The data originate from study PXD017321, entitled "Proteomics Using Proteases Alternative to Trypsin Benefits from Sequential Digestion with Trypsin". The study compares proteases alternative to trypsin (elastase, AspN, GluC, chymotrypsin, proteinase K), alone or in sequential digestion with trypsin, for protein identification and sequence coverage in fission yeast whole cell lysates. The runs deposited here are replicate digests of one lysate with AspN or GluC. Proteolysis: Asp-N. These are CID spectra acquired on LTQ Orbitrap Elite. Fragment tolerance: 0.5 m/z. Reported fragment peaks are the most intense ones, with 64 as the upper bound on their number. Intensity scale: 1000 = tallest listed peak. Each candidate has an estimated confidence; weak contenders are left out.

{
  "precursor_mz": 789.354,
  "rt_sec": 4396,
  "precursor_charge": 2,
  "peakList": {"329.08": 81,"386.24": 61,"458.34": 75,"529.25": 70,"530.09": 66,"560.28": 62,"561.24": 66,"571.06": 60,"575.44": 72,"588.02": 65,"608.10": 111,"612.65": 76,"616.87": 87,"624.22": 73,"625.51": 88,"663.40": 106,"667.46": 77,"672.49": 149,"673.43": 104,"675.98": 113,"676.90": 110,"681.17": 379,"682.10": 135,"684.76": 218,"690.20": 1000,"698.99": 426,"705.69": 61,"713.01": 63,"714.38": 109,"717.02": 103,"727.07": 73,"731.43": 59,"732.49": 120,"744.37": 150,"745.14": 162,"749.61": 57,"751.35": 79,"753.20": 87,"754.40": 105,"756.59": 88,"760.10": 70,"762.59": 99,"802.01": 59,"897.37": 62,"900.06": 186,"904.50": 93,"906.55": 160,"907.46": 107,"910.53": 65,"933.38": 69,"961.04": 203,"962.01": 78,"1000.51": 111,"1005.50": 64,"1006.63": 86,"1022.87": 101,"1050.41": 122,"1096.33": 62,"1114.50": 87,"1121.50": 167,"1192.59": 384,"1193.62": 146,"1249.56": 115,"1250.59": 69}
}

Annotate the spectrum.
329.08 [y2+], 560.28 [b5-H2O+], 561.24 [b5-NH3+], 625.51 [b12++], 698.99 [b13++], 754.40 [y7-NH3+], 1000.51 [y9+], 1050.41 [b9+], 1114.50 [y10+], 1121.50 [b10+], 1192.59 [b11+], 1193.62 [b11+ 13C], 1249.56 [b12+], 1250.59 [b12+ 13C]

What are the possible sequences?
DNSFNTQSRAAGFY (prob. 0.99)

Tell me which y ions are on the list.
y2, y9 and y10.

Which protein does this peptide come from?
Protein transport protein yip1 (yip1, O94348), residues 20 to 33.

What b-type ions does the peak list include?
b9, b10, b11, b12 and b13.